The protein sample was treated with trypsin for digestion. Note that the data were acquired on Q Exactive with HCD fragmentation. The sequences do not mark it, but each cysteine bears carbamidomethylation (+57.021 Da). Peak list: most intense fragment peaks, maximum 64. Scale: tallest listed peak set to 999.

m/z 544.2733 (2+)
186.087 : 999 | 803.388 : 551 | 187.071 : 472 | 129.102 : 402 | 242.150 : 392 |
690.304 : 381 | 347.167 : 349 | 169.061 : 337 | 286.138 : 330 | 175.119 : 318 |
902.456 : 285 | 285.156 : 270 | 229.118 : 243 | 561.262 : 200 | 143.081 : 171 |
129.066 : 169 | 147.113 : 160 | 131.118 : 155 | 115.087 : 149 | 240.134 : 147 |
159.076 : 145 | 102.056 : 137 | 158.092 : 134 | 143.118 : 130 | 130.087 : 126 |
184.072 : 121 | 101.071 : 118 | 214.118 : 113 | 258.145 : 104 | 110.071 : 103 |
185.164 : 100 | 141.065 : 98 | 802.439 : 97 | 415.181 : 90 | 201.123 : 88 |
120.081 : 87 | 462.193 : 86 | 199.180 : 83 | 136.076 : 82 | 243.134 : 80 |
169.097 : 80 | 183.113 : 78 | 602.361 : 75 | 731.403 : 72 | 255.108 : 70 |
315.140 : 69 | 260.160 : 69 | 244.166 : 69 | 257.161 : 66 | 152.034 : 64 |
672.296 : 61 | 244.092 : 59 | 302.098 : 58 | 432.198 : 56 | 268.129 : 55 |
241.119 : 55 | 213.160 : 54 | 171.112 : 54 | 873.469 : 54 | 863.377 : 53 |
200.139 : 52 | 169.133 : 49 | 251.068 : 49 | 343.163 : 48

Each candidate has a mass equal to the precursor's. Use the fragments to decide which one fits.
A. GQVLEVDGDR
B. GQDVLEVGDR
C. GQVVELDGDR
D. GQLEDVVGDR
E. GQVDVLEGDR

Pick A, GQVLEVDGDR.

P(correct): 99%
Annotation:
imm(Q)	101.071
imm(E)	102.056
a(2)	158.092
b(2)-NH3	169.061
y(1)	175.119
int VL-CO	185.164
b(2)	186.087
int EV-CO	201.123
int VL	213.160
int EV	229.118
int LE	243.134
a(3)	257.161
b(3)-NH3	268.129
b(3)	285.156
y(3)	347.167
y(4)	462.193
y(5)	561.262
y(6)-H2O	672.296
y(6)	690.304
y(7)	803.388
y(8)	902.456